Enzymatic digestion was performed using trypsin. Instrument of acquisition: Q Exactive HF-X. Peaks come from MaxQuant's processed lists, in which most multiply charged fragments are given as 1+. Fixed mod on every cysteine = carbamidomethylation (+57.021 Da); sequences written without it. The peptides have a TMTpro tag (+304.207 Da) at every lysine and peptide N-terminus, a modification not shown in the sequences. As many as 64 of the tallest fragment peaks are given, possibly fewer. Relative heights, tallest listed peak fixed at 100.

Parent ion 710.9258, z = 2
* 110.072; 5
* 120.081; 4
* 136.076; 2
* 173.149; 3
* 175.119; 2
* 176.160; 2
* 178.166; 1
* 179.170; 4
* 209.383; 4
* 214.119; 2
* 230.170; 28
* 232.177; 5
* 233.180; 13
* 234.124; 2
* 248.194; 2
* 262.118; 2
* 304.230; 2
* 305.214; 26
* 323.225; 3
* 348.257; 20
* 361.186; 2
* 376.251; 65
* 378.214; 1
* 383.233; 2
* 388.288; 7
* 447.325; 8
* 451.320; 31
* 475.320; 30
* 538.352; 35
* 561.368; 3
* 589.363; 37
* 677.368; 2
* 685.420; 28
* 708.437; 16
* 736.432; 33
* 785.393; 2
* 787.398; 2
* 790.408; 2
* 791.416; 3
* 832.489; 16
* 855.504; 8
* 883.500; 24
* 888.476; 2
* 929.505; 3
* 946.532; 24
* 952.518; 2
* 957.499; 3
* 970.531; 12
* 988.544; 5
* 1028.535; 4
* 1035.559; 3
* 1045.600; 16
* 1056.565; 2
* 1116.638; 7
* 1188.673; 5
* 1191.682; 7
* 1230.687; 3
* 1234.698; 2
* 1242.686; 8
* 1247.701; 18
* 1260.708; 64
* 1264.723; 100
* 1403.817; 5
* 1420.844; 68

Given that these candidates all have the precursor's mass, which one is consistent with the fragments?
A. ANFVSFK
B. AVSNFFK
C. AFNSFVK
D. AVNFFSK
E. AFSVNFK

Select D (AVNFFSK).

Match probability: 99%
Fragment assignments: 451.32: y1 +K, 538.35: y2 +S, 685.42: y3 +F, 832.49: y4 +F, 946.53: y5 +N, 1045.60: y6 +V, 376.25: b1 +A, 475.32: b2 +V, 589.36: b3 +N, 736.43: b4 +F, 883.50: b5 +F, 970.53: b6 +S, 929.51: y5-NH3, 952.52: b6-H2O, 348.26: a1, 447.33: a2, 561.37: a3, 708.44: a4, 855.50: a5, 1420.84: parent, 214.12: VN internal, 234.12: NF-CO internal, 262.12: NF internal, 361.19: VNF internal, 120.08: immonium F, 305.21: tag ion